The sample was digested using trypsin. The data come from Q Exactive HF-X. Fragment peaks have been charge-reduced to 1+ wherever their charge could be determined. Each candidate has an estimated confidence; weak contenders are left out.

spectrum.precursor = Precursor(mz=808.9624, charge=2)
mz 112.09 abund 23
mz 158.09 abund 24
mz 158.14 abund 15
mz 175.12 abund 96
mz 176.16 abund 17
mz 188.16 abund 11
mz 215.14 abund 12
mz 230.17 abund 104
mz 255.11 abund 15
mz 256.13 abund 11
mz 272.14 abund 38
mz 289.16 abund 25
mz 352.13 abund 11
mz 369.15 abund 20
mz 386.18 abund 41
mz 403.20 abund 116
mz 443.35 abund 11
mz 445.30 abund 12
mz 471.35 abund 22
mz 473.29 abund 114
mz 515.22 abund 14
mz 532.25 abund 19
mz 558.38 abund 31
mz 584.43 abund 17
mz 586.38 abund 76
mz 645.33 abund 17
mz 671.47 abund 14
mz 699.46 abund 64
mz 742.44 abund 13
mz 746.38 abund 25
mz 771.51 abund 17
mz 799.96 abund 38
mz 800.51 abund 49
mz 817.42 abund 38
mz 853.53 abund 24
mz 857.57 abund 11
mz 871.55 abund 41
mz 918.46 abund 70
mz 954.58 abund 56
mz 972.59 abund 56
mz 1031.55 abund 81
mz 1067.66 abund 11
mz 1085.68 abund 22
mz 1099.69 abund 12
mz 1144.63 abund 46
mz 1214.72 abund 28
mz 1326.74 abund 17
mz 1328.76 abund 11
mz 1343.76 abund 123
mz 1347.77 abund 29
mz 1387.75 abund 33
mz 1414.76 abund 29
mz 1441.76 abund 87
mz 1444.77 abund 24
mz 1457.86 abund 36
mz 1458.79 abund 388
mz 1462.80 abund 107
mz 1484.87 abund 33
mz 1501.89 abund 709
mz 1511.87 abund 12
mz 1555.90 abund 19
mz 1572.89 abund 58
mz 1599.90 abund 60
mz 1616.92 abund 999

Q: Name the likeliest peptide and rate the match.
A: DK[+229.1629]ILTATIENNR [99%]

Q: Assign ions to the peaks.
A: p 1616.92, y11 1501.89, y3 403.20, b2 473.29, whole tag 230.17, y1 175.12, y9 1031.55, b3 586.38, y8 918.46, b4 699.46, b7 972.59, b7-H2O 954.58, b5 800.51, y10 1144.63, y3-NH3 386.18, b6 871.55, p-H2O^2 799.96, y2-NH3 272.14, y7 817.42, y11-NH3 1484.87, a3 558.38, b9 1214.72, y6 746.38, y2 289.16, y1-NH3 158.09, b6-H2O 853.53, R-NH3 immonium 112.09, K[+229.1629]I internal 471.35, b8 1085.68, y4 532.25, K[+229.1629]IL internal 584.43, y5 645.33, a4 671.47, y4-NH3 515.22, y11-H2O^2 742.44, a2 445.30, LT internal 215.14, K[+229.1629]I-CO internal 443.35, b10 1328.76, b8-H2O 1067.66